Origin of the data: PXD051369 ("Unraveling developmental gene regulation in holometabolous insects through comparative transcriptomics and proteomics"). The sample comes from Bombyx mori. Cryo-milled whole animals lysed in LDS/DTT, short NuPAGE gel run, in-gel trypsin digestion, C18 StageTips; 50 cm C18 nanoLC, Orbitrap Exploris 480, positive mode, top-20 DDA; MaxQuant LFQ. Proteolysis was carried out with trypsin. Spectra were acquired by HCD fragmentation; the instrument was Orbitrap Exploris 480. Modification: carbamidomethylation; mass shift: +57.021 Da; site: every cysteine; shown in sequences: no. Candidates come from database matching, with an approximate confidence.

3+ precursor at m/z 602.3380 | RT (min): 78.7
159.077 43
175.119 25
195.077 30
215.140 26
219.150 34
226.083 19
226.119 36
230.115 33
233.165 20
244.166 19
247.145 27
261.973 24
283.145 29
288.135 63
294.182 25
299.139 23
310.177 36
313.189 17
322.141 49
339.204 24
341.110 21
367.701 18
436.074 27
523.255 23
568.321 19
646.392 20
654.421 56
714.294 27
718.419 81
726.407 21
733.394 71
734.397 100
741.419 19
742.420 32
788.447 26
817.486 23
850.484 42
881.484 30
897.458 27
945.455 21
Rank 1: TQPQLLHHPQLAFFK
ID confidence: 0.90
Calculated mass: 1803.9784 Da | Explained intensity: 11% | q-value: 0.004 | From protein: STI1 domain-containing protein (101742938, A0A8R2AL80) | Organism: Bombyx mori
Peak labels:
230.12 → b2
294.18 → y2
313.19 → y5++
788.45 → y13++
850.48 → y7